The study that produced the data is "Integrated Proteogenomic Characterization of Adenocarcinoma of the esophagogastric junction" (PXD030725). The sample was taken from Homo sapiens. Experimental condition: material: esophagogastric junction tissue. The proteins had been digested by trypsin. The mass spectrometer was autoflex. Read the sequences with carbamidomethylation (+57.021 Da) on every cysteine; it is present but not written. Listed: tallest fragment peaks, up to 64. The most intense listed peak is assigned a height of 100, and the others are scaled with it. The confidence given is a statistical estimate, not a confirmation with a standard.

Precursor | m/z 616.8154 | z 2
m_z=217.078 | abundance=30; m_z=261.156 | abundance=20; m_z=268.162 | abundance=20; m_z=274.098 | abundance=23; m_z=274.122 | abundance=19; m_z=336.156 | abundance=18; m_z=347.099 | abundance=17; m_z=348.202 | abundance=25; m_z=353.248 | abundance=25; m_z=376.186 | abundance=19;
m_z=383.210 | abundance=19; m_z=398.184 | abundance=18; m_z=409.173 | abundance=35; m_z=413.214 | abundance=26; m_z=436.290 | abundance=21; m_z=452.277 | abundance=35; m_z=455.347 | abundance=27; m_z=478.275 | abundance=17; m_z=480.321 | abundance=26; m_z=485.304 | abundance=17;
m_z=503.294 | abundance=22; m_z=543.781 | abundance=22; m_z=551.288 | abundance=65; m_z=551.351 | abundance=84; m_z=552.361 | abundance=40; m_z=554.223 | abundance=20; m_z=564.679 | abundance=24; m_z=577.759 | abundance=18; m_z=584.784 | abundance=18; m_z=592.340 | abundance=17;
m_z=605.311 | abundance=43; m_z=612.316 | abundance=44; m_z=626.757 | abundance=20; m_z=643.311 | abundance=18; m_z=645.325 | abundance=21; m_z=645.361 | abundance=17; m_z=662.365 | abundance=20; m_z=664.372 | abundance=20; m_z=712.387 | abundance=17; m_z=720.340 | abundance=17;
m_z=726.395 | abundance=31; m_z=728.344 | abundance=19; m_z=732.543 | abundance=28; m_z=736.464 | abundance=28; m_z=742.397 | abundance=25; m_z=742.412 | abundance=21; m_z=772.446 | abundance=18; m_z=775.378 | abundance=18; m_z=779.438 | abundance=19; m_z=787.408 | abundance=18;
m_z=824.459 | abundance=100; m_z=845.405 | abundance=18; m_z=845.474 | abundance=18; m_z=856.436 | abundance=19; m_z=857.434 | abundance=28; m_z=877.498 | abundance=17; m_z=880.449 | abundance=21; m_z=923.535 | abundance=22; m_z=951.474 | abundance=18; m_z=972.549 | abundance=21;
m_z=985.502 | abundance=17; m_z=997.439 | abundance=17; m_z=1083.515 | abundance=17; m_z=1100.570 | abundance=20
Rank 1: VGPLLACLFEN
Estimated confidence: 35%
Runners-up: other (65%)
Annotated peaks: 409.173 y3+, 480.321 b5+, 551.351 b6+, 824.459 b8+, 1100.570 b10+